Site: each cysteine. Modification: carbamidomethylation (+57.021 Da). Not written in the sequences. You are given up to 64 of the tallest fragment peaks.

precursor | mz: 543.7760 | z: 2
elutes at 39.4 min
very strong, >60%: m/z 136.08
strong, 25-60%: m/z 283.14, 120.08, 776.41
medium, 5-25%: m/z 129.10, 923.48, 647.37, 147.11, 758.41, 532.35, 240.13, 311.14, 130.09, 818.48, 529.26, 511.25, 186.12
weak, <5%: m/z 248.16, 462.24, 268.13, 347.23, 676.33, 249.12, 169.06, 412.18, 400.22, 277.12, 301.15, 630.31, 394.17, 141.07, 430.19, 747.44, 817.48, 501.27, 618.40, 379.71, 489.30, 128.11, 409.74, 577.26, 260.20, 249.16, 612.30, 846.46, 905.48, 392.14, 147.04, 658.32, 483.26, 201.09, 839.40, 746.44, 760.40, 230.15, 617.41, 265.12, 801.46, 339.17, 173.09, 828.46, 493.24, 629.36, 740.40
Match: YFEDGKVTK (confident, 99%)
Molecular formula: C50H75N11O16
Precursor mass error: -1.7 ppm
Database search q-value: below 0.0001
Termini: one end was not made by the enzyme
Annotated peaks: 120.08 [Imm-F], 129.10 [y1-H2O], 130.09 [y1-NH3], 136.08 [Imm-Y], 147.11 [y1], 186.12 [internal-GK], 230.15 [y2-H2O], 248.16 [y2], 249.12 [internal-FE-CO], 277.12 [internal-FE], 283.14 [a2], 301.15 [internal-DGK], 311.14 [b2], 347.23 [y3], 379.71 [y7-H2O(2+)], 392.14 [internal-FED], 400.22 [internal-DGKV], 430.19 [internal-EDGK], 462.24 [y8(2+)], 532.35 [y5], 629.36 [y6-H2O], 647.37 [y6], 758.41 [y7-H2O], 776.41 [y7], 839.40 [b7], 905.48 [y8-H2O], 923.48 [y8]

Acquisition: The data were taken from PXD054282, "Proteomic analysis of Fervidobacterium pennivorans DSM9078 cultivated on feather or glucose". Origin (species): Fervidobacterium pennivorans DSM 9078. The digestion used trypsin. The mass spectrometer was Orbitrap Exploris 480.